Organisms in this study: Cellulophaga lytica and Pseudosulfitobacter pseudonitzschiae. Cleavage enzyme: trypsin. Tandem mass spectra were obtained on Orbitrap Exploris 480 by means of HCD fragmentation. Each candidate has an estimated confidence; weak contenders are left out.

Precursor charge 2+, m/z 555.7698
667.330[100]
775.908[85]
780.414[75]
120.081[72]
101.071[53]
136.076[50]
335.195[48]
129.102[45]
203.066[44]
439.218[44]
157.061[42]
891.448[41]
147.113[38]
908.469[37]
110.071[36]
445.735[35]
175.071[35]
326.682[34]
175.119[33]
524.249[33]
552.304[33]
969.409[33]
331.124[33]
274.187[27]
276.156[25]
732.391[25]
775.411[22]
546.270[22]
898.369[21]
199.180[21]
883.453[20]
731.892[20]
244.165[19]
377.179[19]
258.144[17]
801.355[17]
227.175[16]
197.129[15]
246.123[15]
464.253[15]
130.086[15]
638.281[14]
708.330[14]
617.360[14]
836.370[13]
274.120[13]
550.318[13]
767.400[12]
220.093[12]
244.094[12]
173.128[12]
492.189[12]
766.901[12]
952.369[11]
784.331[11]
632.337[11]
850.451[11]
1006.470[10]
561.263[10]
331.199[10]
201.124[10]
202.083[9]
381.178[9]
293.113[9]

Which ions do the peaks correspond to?
| m/z | ion |
|---|---|
| 101.071 | Imm-Q |
| 129.102 | y1-H2O |
| 130.086 | y1-NH3 |
| 136.076 | Imm-Y |
| 147.113 | y1 |
| 175.071 | a2 |
| 203.066 | b2 |
| 258.144 | y2-H2O |
| 276.156 | y2 |
| 331.124 | b3 |
| 439.218 | y3 |
| 445.735 | y7-H2O²⁺ |
| 552.304 | y4 |
| 667.330 | y5 |
| 780.414 | y6 |
| 891.448 | y7-NH3 |
| 908.469 | y7 |
| 1006.470 | y8-NH3 |

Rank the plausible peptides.
SDQIDLYEK
How sure: confident, 99%

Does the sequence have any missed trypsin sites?
None present.

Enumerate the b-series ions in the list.
b2 and b3.

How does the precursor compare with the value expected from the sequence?
The theoretical m/z is 555.7693, which gives an error of +0.9 ppm.